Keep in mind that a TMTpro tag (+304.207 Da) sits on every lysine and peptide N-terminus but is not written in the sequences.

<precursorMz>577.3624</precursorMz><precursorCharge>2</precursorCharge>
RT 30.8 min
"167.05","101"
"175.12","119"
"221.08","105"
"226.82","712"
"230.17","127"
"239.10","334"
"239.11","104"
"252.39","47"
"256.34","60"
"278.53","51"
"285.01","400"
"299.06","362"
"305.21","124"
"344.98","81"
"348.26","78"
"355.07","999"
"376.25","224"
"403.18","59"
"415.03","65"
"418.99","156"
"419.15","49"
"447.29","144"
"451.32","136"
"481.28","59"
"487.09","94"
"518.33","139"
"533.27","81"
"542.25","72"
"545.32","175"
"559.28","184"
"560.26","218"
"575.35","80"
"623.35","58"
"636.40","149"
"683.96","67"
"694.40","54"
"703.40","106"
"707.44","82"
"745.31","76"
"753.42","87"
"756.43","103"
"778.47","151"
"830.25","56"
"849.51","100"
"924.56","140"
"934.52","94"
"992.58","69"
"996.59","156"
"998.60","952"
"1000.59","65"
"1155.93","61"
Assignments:
451.32 y1
636.40 y4
707.44 y5
778.47 y6
376.25 b1
447.29 b2
518.33 b3
575.35 b4
703.40 b6
348.26 a1
305.21 cleaved tag
Putative peptide: AAAGAGK (confidence 99%)
Calculated mass: 1152.7112 Da | Precursor mass error: -0.8 ppm | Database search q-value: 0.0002

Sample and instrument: The sample analysed here came from Bdellovibrio bacteriovorus HD100. Conditions of this sample: strain: HD100 and K-12 MG1655; material: cell pellet; genotype: wild type; medium: Ca/HEPES buffer. Protease: trypsin. The mass spectrometer was Orbitrap Fusion Lumos.